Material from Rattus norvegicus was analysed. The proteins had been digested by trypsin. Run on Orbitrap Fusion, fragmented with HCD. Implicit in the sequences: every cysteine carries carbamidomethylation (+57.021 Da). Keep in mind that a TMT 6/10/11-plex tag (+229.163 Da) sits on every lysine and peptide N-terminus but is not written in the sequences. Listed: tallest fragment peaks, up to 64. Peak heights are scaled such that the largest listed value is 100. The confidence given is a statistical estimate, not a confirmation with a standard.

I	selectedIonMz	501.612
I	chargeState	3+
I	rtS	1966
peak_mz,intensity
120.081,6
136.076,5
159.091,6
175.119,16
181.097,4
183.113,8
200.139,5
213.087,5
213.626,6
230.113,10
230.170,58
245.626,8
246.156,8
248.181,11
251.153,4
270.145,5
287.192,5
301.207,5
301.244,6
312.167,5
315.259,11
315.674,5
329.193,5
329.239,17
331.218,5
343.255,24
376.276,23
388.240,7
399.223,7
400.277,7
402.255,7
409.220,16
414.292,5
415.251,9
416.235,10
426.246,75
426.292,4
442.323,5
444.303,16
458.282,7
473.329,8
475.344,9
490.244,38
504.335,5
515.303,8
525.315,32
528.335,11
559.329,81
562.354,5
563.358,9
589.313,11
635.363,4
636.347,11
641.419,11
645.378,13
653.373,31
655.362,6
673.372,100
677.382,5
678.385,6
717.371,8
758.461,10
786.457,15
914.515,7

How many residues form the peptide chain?
11 residues in total.

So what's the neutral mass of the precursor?
1501.814 Da; that is (m/z − 1.00728) times 3.

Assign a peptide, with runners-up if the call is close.
LTDNIQVPM[Oxidation]AR - almost certain

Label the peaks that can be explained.
673.372,b4+
559.329,b3+
426.246,y4-CH4SO+
230.170,intact tag
490.244,y4+
525.315,y5-CH4SO+
653.373,y6-CH4SO+
343.255,b1+
175.119,y1+
444.303,b2+
786.457,b5+
645.378,a4+
589.313,y5+
315.259,a1+
758.461,a5+
717.371,y6+
246.156,y2+
245.626,y4++
914.515,b6+
655.362,b4-H2O+
213.626,y4-CH4SO++
329.193,y3-CH4SO+
426.292,b2-H2O+

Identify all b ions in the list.
b1, b2, b3, b4, b5 and b6.

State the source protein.
AP-3 complex subunit beta (Ap3b2, A0ABK0LE23), residues 534 to 544.

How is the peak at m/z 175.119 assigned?
The ion y1+ accounts for m/z 175.119: the last residue (R), charge 1+.

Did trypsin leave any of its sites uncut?
No, none.